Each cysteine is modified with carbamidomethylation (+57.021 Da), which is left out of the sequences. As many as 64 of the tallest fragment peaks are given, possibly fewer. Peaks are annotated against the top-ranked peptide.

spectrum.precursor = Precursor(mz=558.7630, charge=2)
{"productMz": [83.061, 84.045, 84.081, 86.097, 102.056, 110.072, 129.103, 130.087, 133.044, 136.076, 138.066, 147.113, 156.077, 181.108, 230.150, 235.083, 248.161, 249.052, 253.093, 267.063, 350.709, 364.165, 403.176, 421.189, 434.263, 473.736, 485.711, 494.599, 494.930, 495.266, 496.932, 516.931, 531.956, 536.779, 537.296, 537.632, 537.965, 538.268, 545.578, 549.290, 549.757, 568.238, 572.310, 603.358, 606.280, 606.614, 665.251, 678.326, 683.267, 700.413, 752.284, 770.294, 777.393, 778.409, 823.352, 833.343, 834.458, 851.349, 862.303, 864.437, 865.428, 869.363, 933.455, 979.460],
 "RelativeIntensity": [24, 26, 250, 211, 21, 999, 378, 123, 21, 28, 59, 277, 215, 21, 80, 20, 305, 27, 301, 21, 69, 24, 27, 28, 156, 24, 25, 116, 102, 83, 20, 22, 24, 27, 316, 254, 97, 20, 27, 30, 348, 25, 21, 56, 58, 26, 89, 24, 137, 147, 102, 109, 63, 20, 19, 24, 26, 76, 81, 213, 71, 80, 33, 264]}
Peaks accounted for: 147.113 y1 +K, 248.161 y2 +T, 434.263 y4 +SV, 549.290 y5 +D, 678.326 y6 +E, 777.393 y7 +V, 864.437 y8 +S, 979.460 y9 +N[Deamidated], 253.093 b2 +HN[Deamidated], 568.238 b5 +SVE, 683.267 b6 +D, 770.294 b7 +S, 869.363 b8 +V, 485.711 b9²⁺ +T, 129.103 y1-H2O, 130.087 y1-NH3, 230.150 y2-H2O, 235.083 b2-H2O, 421.189 b4-H2O, 665.251 b6-H2O, 752.284 b7-H2O, 851.349 b8-H2O, 549.757 parent-H2O²⁺, 84.045 immonium E-H2O, 84.081 immonium K-NH3, 102.056 immonium E, 110.072 immonium H
Sequences that fit:
- HN[Deamidated]SVEDSVTK (0.99)
Mods: deamidation on N2; Elemental formula: C45H73N13O20; Monoisotopic mass: 1115.5095 Da; Error: +1.8 ppm; Intensity explained: 65%; Bonds covered: 9 of 9; Neutral mass: 1115.511 Da; Stretches of unproven order: none

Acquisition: Organism of origin: Homo sapiens. Sample conditions: strain: U2OS; treatment: untreated; time: 0 h; extract: His10-SUMO-2 conjugate purification (denaturing). The proteins were cleaved with trypsin. Which fragmentation method? HCD.